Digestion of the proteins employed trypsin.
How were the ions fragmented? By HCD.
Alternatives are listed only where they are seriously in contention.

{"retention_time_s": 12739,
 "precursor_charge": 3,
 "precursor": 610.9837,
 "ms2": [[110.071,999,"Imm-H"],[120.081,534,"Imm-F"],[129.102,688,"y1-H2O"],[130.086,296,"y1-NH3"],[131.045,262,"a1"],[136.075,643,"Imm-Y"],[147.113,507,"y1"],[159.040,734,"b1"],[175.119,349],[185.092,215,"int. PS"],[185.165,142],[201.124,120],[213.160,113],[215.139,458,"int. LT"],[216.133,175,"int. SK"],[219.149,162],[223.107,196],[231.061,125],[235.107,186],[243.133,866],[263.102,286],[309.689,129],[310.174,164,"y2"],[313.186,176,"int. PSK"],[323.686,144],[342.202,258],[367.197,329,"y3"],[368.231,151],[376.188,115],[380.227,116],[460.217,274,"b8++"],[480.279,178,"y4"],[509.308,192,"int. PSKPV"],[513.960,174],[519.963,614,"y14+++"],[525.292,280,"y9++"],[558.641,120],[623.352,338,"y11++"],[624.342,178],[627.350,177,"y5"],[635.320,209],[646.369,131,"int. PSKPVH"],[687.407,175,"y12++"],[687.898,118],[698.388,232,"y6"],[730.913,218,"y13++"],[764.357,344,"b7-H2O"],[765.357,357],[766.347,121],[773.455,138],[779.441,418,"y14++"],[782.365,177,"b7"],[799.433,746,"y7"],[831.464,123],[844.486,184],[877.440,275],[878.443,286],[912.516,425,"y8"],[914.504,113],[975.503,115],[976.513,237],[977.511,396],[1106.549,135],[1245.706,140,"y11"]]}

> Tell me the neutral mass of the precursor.
It is 1829.929 Da, since (m/z − 1.00728) × 3 gives that value.

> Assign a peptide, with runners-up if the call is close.
[Carbamyl]-DDPSKPVHLTAFLGYK
Posterior probability: 99%